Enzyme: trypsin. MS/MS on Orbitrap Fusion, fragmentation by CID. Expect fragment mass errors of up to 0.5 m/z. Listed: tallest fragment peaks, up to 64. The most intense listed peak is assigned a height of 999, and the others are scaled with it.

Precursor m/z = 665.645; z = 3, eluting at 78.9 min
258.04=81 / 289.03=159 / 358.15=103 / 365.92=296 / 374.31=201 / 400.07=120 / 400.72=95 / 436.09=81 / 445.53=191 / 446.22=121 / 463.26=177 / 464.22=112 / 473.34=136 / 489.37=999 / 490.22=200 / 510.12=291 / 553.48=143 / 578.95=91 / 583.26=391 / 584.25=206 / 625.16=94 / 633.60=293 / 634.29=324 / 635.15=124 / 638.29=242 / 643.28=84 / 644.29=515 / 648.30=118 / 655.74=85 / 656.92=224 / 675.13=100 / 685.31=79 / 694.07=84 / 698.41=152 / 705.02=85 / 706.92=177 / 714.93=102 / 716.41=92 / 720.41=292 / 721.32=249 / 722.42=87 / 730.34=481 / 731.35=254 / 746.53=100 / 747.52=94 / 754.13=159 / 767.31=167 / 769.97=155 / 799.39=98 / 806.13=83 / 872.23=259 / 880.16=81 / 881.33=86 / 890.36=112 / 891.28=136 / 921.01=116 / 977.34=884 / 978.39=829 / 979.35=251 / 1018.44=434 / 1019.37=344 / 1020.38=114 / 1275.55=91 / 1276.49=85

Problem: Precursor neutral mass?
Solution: A neutral mass of 1993.913 Da follows from (m/z − 1.00728) × 3.

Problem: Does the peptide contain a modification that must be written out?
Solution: Yes. Mods: a TMT 6/10/11-plex tag on the N-terminus, carbamidomethylation on C6, carbamidomethylation on C9 and carbamidomethylation on C11.

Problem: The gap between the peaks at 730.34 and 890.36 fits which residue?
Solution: The gap comes to 160.02. The residue that fits is cysteine (C) with carbamidomethylation, residue mass 160.03.

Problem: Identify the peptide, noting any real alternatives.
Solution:
* [TMT6plex]-GAPQFC[Carbamidomethyl]QPC[Carbamidomethyl]PC[Carbamidomethyl]PLPH, very strong, 99%

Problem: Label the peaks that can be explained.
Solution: 358.15 -> b(2), 463.26 -> y(4), 489.37 -> y(8)^2+, 553.48 -> y(9)^2+, 583.26 -> b(4), 638.29 -> b(9)^2+, 706.92 -> y(11)^2+, 720.41 -> y(6), 730.34 -> b(5), 731.35 -> b(5) 13C, 767.31 -> b(11)^2+, 890.36 -> b(6), 977.34 -> y(8), 1018.44 -> b(7), 1019.37 -> b(7) 13C, 1275.55 -> b(9), 1276.49 -> b(9) 13C